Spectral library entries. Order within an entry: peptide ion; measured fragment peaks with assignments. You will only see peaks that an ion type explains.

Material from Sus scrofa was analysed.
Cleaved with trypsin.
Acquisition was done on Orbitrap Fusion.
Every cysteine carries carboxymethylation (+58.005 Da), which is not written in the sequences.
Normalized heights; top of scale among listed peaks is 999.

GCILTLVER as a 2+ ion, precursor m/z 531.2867
[175.120,129] [y1]
[191.049,245] [a2]
[219.045,317] [b2]
[332.130,298] [b3]
[403.234,165] [y3]
[516.318,318] [y4]
[617.366,999] [y5]
[712.439,77] [y6-H2O]
[730.451,898] [y6]
[843.534,252] [y7]
P(correct): 99%

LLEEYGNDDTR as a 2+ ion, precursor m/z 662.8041
[136.075,152] [immonium Y]
[175.118,175] [y1]
[199.180,973] [a2]
[215.138,69] [int(LE-CO)]
[227.175,445] [b2]
[241.082,67] [int(EE-H2O)]
[243.134,139] [int(LE)]
[259.092,105] [int(EE)]
[276.166,438] [y2]
[356.219,153] [b3]
[372.179,88] [int(LEE)]
[391.189,86] [y3]
[420.681,77] [y7++]
[485.259,99] [b4]
[506.219,93] [y4]
[620.267,163] [y5]
[677.285,755] [y6]
[840.348,749] [y7]
[951.378,87] [y8-H2O]
[969.392,663] [y8]
[1080.426,121] [y9-H2O]
[1098.433,999] [y9]
[1211.508,96] [y10]
P(correct): 99%

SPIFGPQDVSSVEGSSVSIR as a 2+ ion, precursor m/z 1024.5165
[185.092,197] [b2]
[226.121,119] [int(PQ)]
[280.167,190] [b3-H2O]
[298.177,427] [b3]
[375.232,208] [y3]
[417.248,163] [a4]
[445.245,205] [b4]
[502.269,296] [b5]
[705.385,338] [y7]
[773.893,350] [y15++]
[774.391,422] [y15++ 13C]
[834.432,550] [y8]
[875.936,294] [y17++]
[933.495,177] [y9]
[941.466,174] [b9]
[1020.533,479] [y10]
[1107.564,999] [y11]
[1206.629,507] [y12]
[1321.668,351] [y13]
[1546.766,596] [y15]
[1547.774,643] [y15 13C]
[1603.787,676] [y16]
[1604.792,846] [y16 13C]
P(correct): 99%

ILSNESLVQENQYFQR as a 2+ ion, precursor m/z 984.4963
[175.119,78] [y1]
[199.180,119] [a2]
[202.084,56] [int(SN)]
[227.175,109] [b2]
[303.176,134] [y2]
[331.126,82] [int(SNE)]
[450.245,160] [y3]
[540.266,67] [b5-NH3]
[557.296,54] [b5]
[613.308,218] [y4]
[644.328,83] [b6]
[739.393,71] [b7-H2O]
[855.413,290] [y6]
[1095.487,81] [y8-NH3]
[1112.512,999] [y8]
[1211.582,667] [y9]
[1324.664,298] [y10]
[1411.703,387] [y11]
[1741.813,138] [y14]
P(correct): 99%

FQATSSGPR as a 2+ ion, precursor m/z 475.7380
[120.081,700] [immonium F]
[175.119,282] [y1]
[259.108,128] [b2-NH3]
[276.135,324] [b2]
[329.191,76] [y3]
[393.199,138] [y8-H2O++]
[416.226,109] [y4]
[503.259,139] [y5]
[604.307,298] [y6]
[657.335,78] [y7-H2O]
[675.344,999] [y7]
[786.379,143] [y8-NH3]
P(correct): 99%